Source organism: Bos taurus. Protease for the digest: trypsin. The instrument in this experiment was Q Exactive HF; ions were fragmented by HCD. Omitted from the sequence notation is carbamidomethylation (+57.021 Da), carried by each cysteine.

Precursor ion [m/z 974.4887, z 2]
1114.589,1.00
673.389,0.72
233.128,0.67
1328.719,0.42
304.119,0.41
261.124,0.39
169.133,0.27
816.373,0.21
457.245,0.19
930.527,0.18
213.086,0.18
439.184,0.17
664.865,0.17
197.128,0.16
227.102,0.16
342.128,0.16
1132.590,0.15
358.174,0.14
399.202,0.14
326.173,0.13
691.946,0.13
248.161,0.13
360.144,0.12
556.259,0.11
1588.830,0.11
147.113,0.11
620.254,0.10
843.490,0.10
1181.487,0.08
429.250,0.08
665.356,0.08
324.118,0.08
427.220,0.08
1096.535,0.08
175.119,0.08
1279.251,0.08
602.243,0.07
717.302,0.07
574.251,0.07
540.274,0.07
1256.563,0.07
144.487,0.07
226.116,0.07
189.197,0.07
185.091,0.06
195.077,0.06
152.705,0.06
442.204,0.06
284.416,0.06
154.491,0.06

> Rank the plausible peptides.
* ETEPYPVW[+15.9949]SGLPSLQTK - 0.90

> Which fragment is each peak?
- y10-H2O, 1114.589
- y6, 673.389
- internal PY-CO, 233.128
- y12, 1328.719
- internal PY, 261.124
- internal PV-CO, 169.133
- b7, 816.373
- y9-NH3++, 457.245
- y9, 930.527
- b2-H2O, 213.086
- b4-H2O, 439.184
- y12++, 664.865
- internal PV, 197.128
- internal EP, 227.102
- b3-H2O, 342.128
- y10, 1132.590
- internal PYP, 358.174
- internal PVW[+15.9949], 399.202
- y2, 248.161
- b3, 360.144
- y14, 1588.830
- y1, 147.113
- b5, 620.254
- y8, 843.490
- b5-H2O, 602.243
- b6, 717.302
- internal PS, 185.091

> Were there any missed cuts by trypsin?
No missed cleavages.

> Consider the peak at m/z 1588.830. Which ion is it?
m/z 1588.830: y14, the last 14 residues (PYPVWSGLPSLQTK), charge 1+.

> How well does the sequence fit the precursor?
Expected m/z 974.4886; deviation +0.1 ppm.

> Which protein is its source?
Prolactin (PRL, P01239), residues 173 to 189 (not unique: other genes encoding it, 4).